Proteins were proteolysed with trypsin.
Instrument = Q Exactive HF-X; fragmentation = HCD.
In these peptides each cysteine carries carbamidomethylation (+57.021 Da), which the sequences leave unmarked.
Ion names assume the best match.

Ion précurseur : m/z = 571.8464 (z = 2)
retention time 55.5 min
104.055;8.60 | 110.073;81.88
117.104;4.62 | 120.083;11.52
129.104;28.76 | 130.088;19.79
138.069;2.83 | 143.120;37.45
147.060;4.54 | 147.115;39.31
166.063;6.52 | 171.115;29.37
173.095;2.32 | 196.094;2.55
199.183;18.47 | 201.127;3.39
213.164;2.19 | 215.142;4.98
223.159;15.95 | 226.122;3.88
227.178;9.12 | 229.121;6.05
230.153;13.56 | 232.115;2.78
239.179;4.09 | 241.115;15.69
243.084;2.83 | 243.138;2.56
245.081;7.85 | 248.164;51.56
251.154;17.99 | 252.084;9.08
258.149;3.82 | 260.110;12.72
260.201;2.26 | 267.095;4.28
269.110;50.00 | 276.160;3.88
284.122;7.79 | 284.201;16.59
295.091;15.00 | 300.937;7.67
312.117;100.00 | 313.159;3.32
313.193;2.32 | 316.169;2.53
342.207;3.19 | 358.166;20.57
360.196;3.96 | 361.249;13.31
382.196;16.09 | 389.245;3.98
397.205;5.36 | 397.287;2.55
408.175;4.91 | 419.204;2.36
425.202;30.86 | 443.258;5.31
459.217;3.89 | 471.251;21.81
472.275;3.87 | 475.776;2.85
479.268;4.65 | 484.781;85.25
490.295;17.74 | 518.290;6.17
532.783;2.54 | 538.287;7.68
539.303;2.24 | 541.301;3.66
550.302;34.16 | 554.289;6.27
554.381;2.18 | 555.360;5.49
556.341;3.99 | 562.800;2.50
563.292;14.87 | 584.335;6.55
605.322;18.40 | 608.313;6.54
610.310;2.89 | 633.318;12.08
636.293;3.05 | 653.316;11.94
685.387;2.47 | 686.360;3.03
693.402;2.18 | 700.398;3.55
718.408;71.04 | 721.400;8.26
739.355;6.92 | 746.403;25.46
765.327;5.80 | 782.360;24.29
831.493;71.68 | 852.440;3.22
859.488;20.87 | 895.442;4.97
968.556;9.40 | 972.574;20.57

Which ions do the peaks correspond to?
147.115 = y1 | 143.120 = a2 | 171.115 = b2 | 129.104 = y1-H2O | 746.403 = y6 | 859.488 = y7 | 972.574 = y8 | 130.088 = y1-NH3 | 284.201 = b3 | 633.318 = y5 | 518.290 = y4 | 389.245 = y3 | 276.160 = y2 | 258.149 = y2-H2O | 397.287 = b4

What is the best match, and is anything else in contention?
AVLLLDEIEK, probability 99%

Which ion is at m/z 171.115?
The ion b2 gives the peak at m/z 171.115; it corresponds to the first 2 residues (AV), charge 1+.

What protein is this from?
ATP-dependent Clp protease ATP-binding subunit (KII88_05790, A0AB35FZ76, Leuconostoc gelidum), residues 389 to 398 (shared; other genes: 3).